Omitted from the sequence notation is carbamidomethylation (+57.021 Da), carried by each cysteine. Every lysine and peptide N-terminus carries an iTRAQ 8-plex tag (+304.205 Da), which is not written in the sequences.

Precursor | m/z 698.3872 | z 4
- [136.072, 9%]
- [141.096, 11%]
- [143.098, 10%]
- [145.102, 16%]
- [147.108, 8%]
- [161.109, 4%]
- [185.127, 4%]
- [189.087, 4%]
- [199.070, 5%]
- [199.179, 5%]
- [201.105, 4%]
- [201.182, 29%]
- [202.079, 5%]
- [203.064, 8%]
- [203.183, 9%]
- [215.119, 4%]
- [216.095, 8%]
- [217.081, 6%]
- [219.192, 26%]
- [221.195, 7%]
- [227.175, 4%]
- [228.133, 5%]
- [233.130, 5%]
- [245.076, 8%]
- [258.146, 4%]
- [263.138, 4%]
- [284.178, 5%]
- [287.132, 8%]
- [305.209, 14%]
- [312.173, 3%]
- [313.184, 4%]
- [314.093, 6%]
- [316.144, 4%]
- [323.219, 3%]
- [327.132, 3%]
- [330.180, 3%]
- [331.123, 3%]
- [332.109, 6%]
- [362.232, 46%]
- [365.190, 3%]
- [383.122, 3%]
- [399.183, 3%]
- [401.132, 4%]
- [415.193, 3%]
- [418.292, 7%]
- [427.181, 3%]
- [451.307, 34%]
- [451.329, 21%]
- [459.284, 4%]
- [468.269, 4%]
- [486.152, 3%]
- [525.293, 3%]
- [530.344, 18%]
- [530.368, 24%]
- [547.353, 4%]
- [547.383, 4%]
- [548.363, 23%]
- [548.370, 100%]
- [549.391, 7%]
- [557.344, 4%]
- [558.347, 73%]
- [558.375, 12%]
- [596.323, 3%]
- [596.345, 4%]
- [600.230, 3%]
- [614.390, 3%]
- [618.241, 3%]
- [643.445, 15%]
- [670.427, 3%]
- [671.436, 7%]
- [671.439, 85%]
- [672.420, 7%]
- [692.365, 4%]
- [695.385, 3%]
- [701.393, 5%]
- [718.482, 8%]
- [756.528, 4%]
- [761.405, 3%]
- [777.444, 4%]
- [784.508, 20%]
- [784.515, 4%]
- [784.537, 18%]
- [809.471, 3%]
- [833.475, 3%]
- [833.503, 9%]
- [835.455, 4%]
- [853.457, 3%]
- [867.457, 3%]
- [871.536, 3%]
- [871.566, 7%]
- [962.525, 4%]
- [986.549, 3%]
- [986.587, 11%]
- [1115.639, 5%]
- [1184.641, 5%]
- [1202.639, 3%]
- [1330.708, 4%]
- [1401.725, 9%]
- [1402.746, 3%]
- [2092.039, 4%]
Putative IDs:
  GPVLLSDESQALLNSEN[Deamidated]GLPK (98%)
Modifications: deamidation on N17
Molecular formula: C108[13C]14H204N30[15N]2O41
Error: -2.7 ppm
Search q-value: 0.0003
Precursor neutral mass: 2789.520 Da
Fragment ions: AL internal at 185.127, ES-CO internal at 189.087, ES-H2O internal at 199.070, LL-CO internal at 199.179, SD internal at 203.064, ES internal at 217.081, LL internal at 227.175, LN internal at 228.133, DE internal at 245.076, SQA internal at 287.132, whole tag at 305.209, QAL internal at 313.184, NSE internal at 331.123, SDE internal at 332.109, b1 at 362.232, b2 at 459.284, y7^2 at 525.293, a3 at 530.368, y2 at 548.370, b3 at 558.347, y3-H2O at 643.445, b4 at 671.439, y10^2 at 695.385, y4 at 718.482, a5 at 756.528, b5 at 784.515, y5 at 833.503, b6 at 871.566, b7 at 986.587, b8 at 1115.639, b9-H2O at 1184.641, b9 at 1202.639, b10 at 1330.708, b11 at 1401.725

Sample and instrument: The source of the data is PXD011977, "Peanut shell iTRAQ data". The sample was obtained from Arachis hypogaea. Experimental condition: run type: fraction series; material: shell; extract: high-pH reversed-phase peptide fraction; itraq channels: mixed treatment conditions. Proteins were subjected to digestion with trypsin. The spectra were recorded on TripleTOF 5600.